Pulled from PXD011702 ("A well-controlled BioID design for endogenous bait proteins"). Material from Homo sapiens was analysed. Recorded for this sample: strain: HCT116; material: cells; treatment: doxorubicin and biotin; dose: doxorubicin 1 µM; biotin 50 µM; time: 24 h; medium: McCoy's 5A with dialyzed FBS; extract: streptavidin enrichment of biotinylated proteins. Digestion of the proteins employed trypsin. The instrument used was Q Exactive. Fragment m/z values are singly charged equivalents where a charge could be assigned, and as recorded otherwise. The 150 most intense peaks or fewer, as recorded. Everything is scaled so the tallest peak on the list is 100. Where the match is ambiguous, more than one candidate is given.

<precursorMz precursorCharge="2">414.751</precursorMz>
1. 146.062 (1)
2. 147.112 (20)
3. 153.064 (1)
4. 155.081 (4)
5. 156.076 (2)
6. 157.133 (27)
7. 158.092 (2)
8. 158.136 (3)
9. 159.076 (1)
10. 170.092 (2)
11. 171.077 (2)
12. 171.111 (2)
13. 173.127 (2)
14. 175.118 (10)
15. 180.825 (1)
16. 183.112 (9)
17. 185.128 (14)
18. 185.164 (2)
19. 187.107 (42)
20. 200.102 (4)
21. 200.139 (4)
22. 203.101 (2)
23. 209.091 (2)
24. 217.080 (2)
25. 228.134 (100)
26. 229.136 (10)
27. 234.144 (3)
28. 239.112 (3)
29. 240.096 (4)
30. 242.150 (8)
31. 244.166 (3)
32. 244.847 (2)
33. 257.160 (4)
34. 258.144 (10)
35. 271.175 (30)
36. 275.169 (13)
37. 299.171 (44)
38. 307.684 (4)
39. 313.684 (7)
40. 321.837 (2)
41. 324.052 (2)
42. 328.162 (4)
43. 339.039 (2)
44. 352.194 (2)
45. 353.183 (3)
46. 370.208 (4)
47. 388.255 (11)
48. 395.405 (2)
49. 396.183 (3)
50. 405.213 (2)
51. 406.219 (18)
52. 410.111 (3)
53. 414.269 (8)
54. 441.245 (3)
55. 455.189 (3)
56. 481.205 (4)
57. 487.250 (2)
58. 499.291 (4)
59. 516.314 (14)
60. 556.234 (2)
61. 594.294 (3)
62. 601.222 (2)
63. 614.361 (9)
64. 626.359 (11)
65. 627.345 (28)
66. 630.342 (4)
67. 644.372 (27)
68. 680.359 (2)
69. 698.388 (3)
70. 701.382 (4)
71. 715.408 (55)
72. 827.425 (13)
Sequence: LAQQIQK, firm, 98%
Formula: C36H65N11O11
Theoretical neutral mass: 827.4865 Da
Intensity explained: 36%
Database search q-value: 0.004
Measured neutral mass: 827.487 Da
Residues whose order the peaks leave open: none
Identified fragments:
  147.112 y1
  275.169 y2
  388.255 y3
  516.314 y4
  644.372 y5
  715.408 y6
  185.128 b2
  441.245 b4
  257.160 y2-H2O
  258.144 y2-NH3
  499.291 y4-NH3
  627.345 y5-NH3
  157.133 a2
  328.162 int(AQQ)
  370.208 int(QQI)
  158.136 a2 isotope